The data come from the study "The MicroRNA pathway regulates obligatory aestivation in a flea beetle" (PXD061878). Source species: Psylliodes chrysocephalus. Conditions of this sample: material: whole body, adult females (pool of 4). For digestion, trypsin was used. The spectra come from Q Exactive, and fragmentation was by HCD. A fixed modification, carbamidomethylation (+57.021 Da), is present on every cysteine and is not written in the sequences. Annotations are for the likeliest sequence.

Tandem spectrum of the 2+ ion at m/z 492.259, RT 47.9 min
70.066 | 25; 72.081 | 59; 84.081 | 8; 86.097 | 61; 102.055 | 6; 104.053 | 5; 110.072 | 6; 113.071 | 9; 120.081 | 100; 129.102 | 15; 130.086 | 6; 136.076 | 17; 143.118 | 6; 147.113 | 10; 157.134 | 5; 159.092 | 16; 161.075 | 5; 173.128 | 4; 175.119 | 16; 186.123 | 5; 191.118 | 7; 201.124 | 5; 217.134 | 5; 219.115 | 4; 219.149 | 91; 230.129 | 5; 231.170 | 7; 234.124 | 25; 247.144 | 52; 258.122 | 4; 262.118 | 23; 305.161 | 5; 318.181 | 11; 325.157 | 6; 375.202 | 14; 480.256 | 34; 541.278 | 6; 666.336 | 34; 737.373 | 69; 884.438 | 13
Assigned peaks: y1 175.119, y4 480.256, y5 666.336, y6 737.373, y7 884.438, b2 247.144, b3 318.181, y2-NH3 305.161, y5-NH3++ 325.157, a2 219.149, internal-AW-CO 230.129, internal-AW 258.122, V immonium 72.081, F immonium 120.081, W immonium 159.092
Top candidate: VFAWGTFR
ID confidence: 99%
Runners-up: none
Modifications: none
Molecular formula: C49H66N12O10
Cleavages seen: 5 of 7
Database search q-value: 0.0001
Measured neutral mass: 982.503 Da